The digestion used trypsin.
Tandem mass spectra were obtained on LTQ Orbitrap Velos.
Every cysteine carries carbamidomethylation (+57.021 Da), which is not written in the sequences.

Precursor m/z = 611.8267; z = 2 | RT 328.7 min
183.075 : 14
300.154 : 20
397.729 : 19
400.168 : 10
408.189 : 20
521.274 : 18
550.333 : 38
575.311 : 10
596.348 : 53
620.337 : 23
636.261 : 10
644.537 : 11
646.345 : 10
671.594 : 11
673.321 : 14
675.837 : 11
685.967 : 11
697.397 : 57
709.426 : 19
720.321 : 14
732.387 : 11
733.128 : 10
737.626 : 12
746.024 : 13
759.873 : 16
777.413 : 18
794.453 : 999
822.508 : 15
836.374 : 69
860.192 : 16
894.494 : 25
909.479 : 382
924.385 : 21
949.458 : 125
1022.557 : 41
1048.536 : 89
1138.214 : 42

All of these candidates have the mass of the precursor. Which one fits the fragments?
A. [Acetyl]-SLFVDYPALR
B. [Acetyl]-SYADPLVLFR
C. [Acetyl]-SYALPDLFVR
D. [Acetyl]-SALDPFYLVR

The answer is [Acetyl]-SALDPFYLVR, option D.

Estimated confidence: secure, 99%
Peak annotations: 550.33 (y4), 697.40 (y5), 794.45 (y6), 397.73 (y6^2+), 909.48 (y7), 1022.56 (y8), 673.32 (b6), 836.37 (b7), 949.46 (b8), 1048.54 (b9), 777.41 (y6-NH3), 183.08 (b2-H2O), 300.15 (internal-ALD), 408.19 (internal-PFY), 521.27 (internal-PFYL), 620.34 (internal-PFYLV)